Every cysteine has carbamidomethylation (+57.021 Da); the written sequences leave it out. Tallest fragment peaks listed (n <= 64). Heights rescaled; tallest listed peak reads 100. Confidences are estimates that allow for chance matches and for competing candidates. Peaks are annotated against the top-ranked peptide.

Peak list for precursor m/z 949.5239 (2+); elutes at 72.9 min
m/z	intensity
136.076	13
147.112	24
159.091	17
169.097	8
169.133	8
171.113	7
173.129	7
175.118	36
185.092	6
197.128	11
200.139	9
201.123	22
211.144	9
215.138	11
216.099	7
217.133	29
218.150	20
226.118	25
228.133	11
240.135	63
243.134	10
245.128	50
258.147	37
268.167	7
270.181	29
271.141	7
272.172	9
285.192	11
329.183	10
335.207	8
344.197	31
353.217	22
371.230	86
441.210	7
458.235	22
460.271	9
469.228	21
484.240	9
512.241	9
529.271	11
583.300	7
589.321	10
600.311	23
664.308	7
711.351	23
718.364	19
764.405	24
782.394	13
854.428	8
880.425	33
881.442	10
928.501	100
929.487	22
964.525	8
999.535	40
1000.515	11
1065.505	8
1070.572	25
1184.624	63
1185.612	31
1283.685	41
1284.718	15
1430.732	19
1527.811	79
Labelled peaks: 147.11 = y1+, 218.15 = y2+, 460.27 = y4+, 589.32 = y5+, 718.36 = y6+, 928.50 = y8+, 999.54 = y9+, 1070.57 = y10+, 1184.62 = y11+, 1283.69 = y12+, 1430.73 = y13+, 1527.81 = y14+, 764.41 = y14++, 258.15 = b2+, 371.23 = b3+, 200.14 = y2-H2O+, 201.12 = y2-NH3+, 329.18 = y3-H2O+, 240.14 = b2-H2O+, 353.22 = b3-H2O+, 169.10 = internal AP, 211.14 = internal LP, 215.14 = internal IE-CO, 217.13 = internal PF-CO, 243.13 = internal IE, 245.13 = internal PF, 344.20 = internal PFV, 469.23 = internal PIEE, 600.31 = internal PFVNAA
Peptide: EKLPFVNAAPIEELEAK (confidence 90%)
Mods: none
Error: +7.1 ppm
Intensity explained: 66%
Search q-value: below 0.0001
From protein: serine--tRNA ligase (DPMN_004336, A0A9D4MSH3)
Protein positions: 465-481
Order not shown by the fragments: E1-K2, P10-I11, L14-E15

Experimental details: The sample is from Dreissena polymorpha. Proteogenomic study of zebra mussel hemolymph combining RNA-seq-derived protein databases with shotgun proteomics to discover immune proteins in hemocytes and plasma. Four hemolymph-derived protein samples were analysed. The protease here was trypsin. The instrument in this experiment was Q Exactive.